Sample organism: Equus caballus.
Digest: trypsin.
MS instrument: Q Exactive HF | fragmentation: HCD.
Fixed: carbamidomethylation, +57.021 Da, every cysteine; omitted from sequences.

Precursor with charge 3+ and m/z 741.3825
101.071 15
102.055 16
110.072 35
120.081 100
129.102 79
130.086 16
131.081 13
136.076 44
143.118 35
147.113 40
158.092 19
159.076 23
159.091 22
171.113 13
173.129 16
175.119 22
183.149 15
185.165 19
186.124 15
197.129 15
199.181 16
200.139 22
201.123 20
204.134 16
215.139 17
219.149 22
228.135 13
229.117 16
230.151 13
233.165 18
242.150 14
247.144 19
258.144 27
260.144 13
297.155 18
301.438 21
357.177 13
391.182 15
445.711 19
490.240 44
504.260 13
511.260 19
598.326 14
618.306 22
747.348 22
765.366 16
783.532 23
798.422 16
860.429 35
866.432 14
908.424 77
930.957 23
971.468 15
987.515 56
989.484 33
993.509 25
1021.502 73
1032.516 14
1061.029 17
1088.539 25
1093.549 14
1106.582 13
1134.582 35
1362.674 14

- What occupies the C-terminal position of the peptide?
  K, that is, lysine.

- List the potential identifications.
  ARFDPYTGLLVELENLDEK
Assignment confidence: 99%
Could also be: none close

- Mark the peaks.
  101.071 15 ?
102.055 16 immonium E
110.072 35 ?
120.081 100 immonium F
129.102 79 y1-H2O
130.086 16 y1-NH3
131.081 13 TG-CO internal
136.076 44 immonium Y
143.118 35 GL-CO internal
147.113 40 y1
158.092 19 ?
159.076 23 TG internal
159.091 22 ?
171.113 13 GL internal
173.129 16 ?
175.119 22 ?
183.149 15 ?
185.165 19 ?
186.124 15 ?
197.129 15 ?
199.181 16 ?
200.139 22 NL-CO internal
201.123 20 VE-CO internal
204.134 16 ?
215.139 17 ?
219.149 22 ?
228.135 13 NL internal
229.117 16 VE internal
230.151 13 ?
233.165 18 ?
242.150 14 ?
247.144 19 ?
258.144 27 y2-H2O
260.144 13 ?
297.155 18 ?
301.438 21 ?
357.177 13 LEN internal
391.182 15 y3
445.711 19 b8-H2O^2
490.240 44 b4
504.260 13 y4
511.260 19 b9^2
598.326 14 ?
618.306 22 y5
747.348 22 y6
765.366 16 ?
783.532 23 ?
798.422 16 ?
860.429 35 y7
866.432 14 ?
908.424 77 b8
930.957 23 ?
971.468 15 y8-H2O
987.515 56 ?
989.484 33 y8
993.509 25 a9
1021.502 73 b9
1032.516 14 ?
1061.029 17 ?
1088.539 25 y9
1093.549 14 ?
1106.582 13 ?
1134.582 35 b10
1362.674 14 b12